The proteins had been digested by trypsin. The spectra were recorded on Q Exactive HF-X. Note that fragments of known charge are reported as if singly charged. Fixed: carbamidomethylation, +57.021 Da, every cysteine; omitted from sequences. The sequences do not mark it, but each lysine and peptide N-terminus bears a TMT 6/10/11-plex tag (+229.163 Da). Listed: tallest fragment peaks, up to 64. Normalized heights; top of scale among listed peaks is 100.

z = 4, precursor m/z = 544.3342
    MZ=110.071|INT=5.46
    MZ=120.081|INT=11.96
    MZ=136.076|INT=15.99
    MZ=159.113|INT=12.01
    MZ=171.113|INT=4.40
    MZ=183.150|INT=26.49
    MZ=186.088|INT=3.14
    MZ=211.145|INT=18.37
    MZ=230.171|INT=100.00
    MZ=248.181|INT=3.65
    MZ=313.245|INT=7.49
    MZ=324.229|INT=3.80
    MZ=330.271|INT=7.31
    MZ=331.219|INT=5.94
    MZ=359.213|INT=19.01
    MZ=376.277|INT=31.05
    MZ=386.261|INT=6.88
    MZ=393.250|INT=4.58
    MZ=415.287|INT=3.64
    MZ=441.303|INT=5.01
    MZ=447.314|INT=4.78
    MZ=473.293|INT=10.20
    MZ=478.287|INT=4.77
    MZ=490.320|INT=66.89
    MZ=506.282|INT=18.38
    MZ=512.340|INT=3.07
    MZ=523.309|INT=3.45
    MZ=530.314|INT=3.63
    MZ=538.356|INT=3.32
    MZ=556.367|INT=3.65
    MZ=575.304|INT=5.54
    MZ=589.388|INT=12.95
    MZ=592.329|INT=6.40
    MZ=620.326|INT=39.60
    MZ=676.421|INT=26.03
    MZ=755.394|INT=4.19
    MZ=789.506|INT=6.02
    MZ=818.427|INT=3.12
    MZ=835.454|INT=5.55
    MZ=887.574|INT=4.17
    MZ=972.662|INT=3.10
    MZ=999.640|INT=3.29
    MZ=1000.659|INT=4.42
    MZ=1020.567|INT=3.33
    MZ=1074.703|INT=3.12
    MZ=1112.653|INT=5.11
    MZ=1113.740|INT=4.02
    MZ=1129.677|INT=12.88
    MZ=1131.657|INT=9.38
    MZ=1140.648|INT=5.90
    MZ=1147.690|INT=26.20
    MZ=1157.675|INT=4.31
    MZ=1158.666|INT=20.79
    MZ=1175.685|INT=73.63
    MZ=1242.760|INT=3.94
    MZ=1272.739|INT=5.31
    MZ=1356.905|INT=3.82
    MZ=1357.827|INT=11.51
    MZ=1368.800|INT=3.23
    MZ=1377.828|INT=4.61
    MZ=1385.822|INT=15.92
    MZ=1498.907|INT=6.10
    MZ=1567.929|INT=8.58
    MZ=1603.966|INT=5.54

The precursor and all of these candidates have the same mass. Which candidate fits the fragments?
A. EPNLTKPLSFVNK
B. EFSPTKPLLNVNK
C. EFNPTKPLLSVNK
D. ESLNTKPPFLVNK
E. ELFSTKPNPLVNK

Answer: C, EFNPTKPLLSVNK. Matched b and y ions stand at 5 for A, 5 for B, 15 for C, 5 for D and 4 for E.

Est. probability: 99%
Explained peaks: {"376.277": "y1 +K", "490.320": "y2 +N", "589.388": "y3 +V", "676.421": "y4 +S", "789.506": "y5 +L", "999.640": "y7 +PL", "1356.905": "y8 +K", "359.213": "b1 +E", "506.282": "b2 +F", "620.326": "b3 +N", "818.427": "b5 +PT", "1175.685": "b6 +K", "1272.739": "b7 +P", "1385.822": "b8 +L", "1498.907": "b9 +L", "473.293": "y2-NH3", "1157.675": "b6-H2O", "1158.666": "b6-NH3", "1368.800": "b8-NH3", "1567.929": "b10-H2O", "331.219": "a1", "478.287": "a2", "592.329": "a3", "1147.690": "a6", "1357.827": "a8", "183.150": "internal PL-CO", "211.145": "internal PL", "324.229": "internal PLL", "538.356": "internal PTK-H2O", "556.367": "internal PTK", "120.081": "immonium F", "230.171": "tag ion"}